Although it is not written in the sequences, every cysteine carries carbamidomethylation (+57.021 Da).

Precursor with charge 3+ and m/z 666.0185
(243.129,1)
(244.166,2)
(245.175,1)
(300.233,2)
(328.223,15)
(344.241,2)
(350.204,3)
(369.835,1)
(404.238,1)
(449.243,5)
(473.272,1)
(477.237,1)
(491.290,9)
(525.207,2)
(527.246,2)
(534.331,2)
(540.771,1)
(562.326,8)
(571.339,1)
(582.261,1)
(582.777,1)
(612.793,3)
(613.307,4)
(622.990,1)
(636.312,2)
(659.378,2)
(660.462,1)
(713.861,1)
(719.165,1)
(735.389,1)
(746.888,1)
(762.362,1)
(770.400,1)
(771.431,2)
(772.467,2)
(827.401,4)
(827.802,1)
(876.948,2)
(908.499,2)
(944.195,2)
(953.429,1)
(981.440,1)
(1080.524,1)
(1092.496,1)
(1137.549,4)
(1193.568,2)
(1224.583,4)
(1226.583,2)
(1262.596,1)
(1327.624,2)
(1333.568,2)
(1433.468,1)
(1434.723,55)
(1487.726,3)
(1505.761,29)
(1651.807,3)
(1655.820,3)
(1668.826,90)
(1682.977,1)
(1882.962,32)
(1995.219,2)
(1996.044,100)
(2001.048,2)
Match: IK(hib)YAPISGGDHAEIDVPK
Confidence: fairly confident, 85%
Lower-ranked matches: none in contention
Modified residues: hydroxyisobutyrylation on K2 | Molecular formula: C90H142N22O29 | Theoretical neutral mass: 1995.0313 Da | Mass error: +1.2 ppm | Explained intensity: 89% | From protein: Tenascin (Tnc, Q80YX1) | Organism: Mus musculus | Observed mass: 1995.034 Da
Peak identities:
244.166  y2
571.339  y5
771.431  y7
908.499  y8
1080.524  y10
540.771  y10++
1137.549  y11
1224.583  y12
612.793  y12++
1434.723  y14
1505.761  y15
1668.826  y16
1882.962  y17
328.223  b2
491.290  b3
562.326  b4
659.378  b5
772.467  b6
613.307  b11++
827.401  b15++
876.948  b16++
1487.726  y15-H2O
1651.807  y16-NH3
473.272  b3-H2O
300.233  a2
534.331  a4
1996.044  parent
449.243  int K(hib)YA
527.246  int PISGGD

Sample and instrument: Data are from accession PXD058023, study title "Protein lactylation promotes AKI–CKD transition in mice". The sample analysed here came from Mus musculus. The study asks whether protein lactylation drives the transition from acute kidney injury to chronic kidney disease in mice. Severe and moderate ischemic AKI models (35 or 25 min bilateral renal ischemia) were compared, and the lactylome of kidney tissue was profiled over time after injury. Experimental condition: material: kidney. Enzyme used for proteolysis: trypsin. Acquired on timsTOF Pro. Where isotope peaks gave a fragment's charge, it was converted to its singly charged m/z.